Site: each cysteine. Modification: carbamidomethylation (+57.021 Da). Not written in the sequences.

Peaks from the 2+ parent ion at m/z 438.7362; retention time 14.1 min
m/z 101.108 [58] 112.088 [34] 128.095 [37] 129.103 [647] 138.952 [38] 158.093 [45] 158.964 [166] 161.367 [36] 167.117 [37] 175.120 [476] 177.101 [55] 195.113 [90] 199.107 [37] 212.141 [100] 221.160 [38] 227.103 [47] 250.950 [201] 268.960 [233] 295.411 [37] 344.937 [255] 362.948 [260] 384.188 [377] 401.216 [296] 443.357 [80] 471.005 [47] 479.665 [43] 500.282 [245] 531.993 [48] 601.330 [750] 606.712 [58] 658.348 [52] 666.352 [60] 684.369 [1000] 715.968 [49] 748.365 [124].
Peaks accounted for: 175.120: y1, 401.216: y3, 500.282: y4, 601.330: y5, 748.365: y6, 158.093: y1-NH3, 384.188: y3-NH3, 684.369: y6-CH4SO, 212.141: b2-CH4SO, 101.108: a1, 112.088: Imm-R-NH3
Candidate: KM(+15.99)TVPER (99%)
PTMs: oxidation on M2
Calculated monoisotopic mass: 875.4535 Da
Precursor error: +5.0 ppm
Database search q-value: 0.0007
Measured neutral mass: 875.458 Da
Order not shown by the fragments: P5-E6

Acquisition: Conditions of this sample: organism: Treponema sp. T19; material: cell pellet. Protein digestion was performed with trypsin. Instrument of acquisition: Q Exactive.